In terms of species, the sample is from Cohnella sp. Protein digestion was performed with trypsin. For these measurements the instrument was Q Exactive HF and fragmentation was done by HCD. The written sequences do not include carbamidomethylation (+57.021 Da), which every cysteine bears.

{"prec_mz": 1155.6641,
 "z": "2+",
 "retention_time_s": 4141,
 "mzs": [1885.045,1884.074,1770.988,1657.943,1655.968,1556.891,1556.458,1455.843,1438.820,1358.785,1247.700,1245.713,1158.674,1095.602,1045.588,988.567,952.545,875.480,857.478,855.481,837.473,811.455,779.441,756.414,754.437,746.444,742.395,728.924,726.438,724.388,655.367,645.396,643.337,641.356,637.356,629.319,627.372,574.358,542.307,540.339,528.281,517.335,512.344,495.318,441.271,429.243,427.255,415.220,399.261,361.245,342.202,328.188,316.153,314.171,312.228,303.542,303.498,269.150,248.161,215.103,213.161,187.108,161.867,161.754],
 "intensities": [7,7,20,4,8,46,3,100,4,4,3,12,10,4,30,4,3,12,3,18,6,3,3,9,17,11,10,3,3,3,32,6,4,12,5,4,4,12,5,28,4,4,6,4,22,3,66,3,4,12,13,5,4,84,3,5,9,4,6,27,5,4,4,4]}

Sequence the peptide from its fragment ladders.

With m/z 1155.6641 and charge 2+, the precursor has a neutral mass of 2309.314 Da.

y ladder from the C-terminus, baseline water + proton = 19.018:
y2 248.161: +229.143 = a gap (could be K + T, in either order)
y3 361.245: +113.084 = L/I
y ion 517.335: +156.090 = a gap (could be R, or G + V, in either order)
y ion 574.358: +57.023 = G
y ion 645.396: +71.038 = A
y ion 746.444: +101.048 = T
y ion 875.480: +129.036 = E
y ion 988.567: +113.087 = L/I
y ion 1045.588: +57.021 = G
y ion 1158.674: +113.086 = L/I
y ion 1245.713: +87.039 = S
y ion 1358.785: +113.072 = L/I
y ion 1455.843: +97.058 = P
y ion 1556.891: +101.048 = T
y ion 1655.968: +99.077 = V
y ion 1770.988: +115.020 = D
y ion 1884.074: +113.086 = L/I
What remains between the final y ion and the whole peptide (MH+)? 426.25 = a gap, left open

b ladder, starting at 1.007 for a proton, read from the N-terminus:
b2 215.103: +214.096 = a gap (could be D + V, in either order)
b3 314.171: +99.068 = V
b4 427.255: +113.084 = L/I
b5 540.339: +113.084 = L/I
b6 655.367: +115.028 = D
b7 754.437: +99.070 = V
b8 855.481: +101.044 = T
b9 952.545: +97.064 = P

The steps fix <gap 214.096>VLLDVTPLSLGLETAG<gap 156.090>L<gap 229.143>, where a mass stands for residues that they leave open. I and L are not distinguished.

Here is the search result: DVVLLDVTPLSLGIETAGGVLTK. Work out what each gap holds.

Gap 214.096 -> DV (214.095)
Gap 156.090 -> GV (156.090)
Gap 229.143 -> TK (229.143)
Peptide mass: 2309.309 Da (calculated).

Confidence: almost certain
Ion assignments: {"248.161": "y2", "361.245": "y3", "517.335": "y5", "574.358": "y6", "645.396": "y7", "746.444": "y8", "875.480": "y9", "988.567": "y10", "1045.588": "y11", "1158.674": "y12", "1245.713": "y13", "1358.785": "y14", "1455.843": "y15", "1556.891": "y16", "1655.968": "y17", "1770.988": "y18", "1884.074": "y19", "215.103": "b2", "314.171": "b3", "427.255": "b4", "540.339": "b5", "655.367": "b6", "754.437": "b7", "855.481": "b8", "952.545": "b9", "857.478": "y9-H2O", "1438.820": "y15-NH3", "637.356": "b6-H2O", "837.473": "b8-H2O", "187.108": "a2", "399.261": "a4", "512.344": "a5", "627.372": "a6", "726.438": "a7", "213.161": "internal VL", "312.228": "internal VVL", "316.153": "internal DVT", "328.188": "internal LDV", "342.202": "internal LLD", "415.220": "internal IETA", "441.271": "internal VLLD"}